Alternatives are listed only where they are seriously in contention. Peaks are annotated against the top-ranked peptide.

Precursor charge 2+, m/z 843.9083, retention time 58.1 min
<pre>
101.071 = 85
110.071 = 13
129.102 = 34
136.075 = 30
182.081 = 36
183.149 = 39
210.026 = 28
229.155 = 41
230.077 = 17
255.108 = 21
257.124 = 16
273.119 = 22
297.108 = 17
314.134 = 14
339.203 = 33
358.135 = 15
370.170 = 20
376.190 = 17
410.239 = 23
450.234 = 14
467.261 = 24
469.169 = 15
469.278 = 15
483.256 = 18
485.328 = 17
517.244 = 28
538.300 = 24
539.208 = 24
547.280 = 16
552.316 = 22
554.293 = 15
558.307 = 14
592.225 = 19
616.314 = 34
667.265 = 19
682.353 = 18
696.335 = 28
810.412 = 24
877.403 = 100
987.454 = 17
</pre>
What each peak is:
182.081	y1
297.108	y2
539.208	y5
667.265	y6
877.403	y8
273.119	b3
370.170	b4
483.256	b5
554.293	b6
682.353	b7
810.412	b8
987.454	y9-H2O
255.108	b3-H2O
230.077	GGD internal
339.203	QPI internal
358.135	QGGD internal
410.239	QPIA internal
467.261	QQPL internal
538.300	PIAQQ internal
101.071	immonium Q
136.075	immonium Y
Assignment: GSQPIAQQPLQQGGDY
Certainty: 99%
Modifications: none
Molecular formula: C72H111N21O26
Calculated mass: 1685.8009 Da
Mass error: +0.7 ppm
Share of listed intensity explained: 59%
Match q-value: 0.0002
Protein: Heterogeneous nuclear ribonucleoprotein R (HNRNPR, O43390)
Position in protein: 595-610
Species: Homo sapiens
Observed mass: 1685.802 Da

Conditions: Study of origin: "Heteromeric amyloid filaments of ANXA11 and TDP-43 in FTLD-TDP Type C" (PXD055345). This sample is of Homo sapiens origin. Protease: chymotrypsin. Fragment spectra were generated by HCD and measured on Q Exactive Plus.